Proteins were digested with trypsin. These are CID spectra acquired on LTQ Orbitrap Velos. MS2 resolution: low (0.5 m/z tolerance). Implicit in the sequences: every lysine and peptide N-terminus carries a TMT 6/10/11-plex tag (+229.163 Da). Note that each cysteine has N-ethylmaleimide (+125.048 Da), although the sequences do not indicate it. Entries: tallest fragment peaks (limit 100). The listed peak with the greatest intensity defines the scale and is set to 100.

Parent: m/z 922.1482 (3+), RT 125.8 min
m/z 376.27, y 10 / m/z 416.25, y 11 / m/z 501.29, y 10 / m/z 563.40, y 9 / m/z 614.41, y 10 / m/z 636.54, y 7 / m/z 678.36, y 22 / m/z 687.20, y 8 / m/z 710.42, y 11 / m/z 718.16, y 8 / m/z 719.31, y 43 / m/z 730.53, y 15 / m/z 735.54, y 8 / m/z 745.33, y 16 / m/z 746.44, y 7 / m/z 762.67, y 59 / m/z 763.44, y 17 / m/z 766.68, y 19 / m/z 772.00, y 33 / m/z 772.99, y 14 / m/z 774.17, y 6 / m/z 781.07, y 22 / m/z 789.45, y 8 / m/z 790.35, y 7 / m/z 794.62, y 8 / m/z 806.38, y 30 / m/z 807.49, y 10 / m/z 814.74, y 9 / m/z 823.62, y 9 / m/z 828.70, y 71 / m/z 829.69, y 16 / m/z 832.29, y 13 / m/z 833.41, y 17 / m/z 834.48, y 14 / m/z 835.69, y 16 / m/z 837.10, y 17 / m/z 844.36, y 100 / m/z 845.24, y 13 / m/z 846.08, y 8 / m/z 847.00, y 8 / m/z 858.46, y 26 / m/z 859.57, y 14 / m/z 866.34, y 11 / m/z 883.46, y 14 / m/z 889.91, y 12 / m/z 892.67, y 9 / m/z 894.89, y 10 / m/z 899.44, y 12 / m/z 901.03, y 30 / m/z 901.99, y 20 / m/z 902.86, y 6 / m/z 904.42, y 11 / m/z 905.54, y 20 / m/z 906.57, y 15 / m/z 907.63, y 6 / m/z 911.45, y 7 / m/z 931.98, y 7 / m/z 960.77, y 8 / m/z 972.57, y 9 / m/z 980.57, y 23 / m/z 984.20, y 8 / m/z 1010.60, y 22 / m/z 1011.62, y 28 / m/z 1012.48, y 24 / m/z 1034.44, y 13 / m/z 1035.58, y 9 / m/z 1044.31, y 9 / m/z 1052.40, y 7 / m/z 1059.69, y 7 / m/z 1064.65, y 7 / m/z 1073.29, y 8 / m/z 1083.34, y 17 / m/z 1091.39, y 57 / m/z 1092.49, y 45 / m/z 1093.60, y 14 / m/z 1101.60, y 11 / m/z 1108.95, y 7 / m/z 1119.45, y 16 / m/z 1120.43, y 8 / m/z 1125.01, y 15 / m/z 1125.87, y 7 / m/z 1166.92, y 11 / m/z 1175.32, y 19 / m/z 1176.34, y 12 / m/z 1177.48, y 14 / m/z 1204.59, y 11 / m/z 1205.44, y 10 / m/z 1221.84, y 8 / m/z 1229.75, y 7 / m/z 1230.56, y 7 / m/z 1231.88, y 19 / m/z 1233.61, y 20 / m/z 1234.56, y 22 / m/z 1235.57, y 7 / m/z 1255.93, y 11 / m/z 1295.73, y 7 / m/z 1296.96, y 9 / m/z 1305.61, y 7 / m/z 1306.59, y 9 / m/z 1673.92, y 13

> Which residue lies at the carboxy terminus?
Arginine (R).

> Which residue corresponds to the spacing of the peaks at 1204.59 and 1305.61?
gap=101.02; residue=threonine (T); residue mass=101.05

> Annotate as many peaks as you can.
mz,ion
416.25,y3 +LQR
563.40,y4 +F
678.36,y5 +D
806.38,y6 +Q
905.54,y7 +V
1034.44,y8 +E
1091.39,y9 +G
1204.59,y10 +L
1305.61,y11 +T
718.16,y12²⁺ +E
766.68,y13²⁺ +P
823.62,y15²⁺ +GG
1010.60,y18²⁺ +LNM[Oxidation]
501.29,b3 +TGI
614.41,b4 +L
745.33,b5 +M
858.46,b6 +L
972.57,b7 +N
1233.61,b10 +M[Oxidation]GG
730.53,b12²⁺ +PE
781.07,b13²⁺ +T
1673.92,b14 +L
1044.31,b18²⁺
1175.32,b20²⁺ +DF
1231.88,b21²⁺ +L
1295.73,b22²⁺ +Q
789.45,y6-NH3
772.00,b13-H2O²⁺
828.70,b14-H2O²⁺
1101.60,b8-H2O or b19²⁺
746.44,b5+i
807.49,y6+i
859.57,b6+i
1035.58,y8+i
1092.49,y9+i
1205.44,y10+i

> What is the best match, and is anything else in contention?
TGILMLNM[Oxidation]GGPETLGEVQDFLQR 99%

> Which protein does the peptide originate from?
Ferrochelatase, mitochondrial (Fech, P22315), residues 68 to 90.